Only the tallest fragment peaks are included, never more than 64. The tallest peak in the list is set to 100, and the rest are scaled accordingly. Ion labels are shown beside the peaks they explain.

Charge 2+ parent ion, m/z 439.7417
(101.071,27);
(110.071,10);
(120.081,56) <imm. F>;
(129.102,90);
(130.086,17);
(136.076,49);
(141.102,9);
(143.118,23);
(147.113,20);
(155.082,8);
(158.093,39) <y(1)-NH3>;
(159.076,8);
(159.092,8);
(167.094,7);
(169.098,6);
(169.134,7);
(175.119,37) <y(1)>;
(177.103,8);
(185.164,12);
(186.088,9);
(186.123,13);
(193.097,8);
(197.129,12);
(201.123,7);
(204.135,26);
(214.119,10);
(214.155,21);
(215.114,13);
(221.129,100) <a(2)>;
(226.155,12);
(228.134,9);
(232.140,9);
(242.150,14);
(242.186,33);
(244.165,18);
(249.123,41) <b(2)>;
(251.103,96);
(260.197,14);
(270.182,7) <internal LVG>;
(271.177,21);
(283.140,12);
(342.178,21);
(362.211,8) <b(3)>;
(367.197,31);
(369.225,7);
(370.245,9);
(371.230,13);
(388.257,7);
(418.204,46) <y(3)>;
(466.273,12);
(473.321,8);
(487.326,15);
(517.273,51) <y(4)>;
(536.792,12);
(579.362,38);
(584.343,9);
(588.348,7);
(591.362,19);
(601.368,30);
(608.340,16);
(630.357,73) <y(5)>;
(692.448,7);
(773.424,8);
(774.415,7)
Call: TFLVGE[+57.0215]R [low]
Measured neutral mass: 877.469 Da

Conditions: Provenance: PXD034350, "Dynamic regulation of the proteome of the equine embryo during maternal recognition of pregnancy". The sample comes from Equus caballus. Conditions of this sample: material: embryo (conceptus). For digestion, trypsin was used. Spectra were recorded on Q Exactive HF using HCD fragmentation.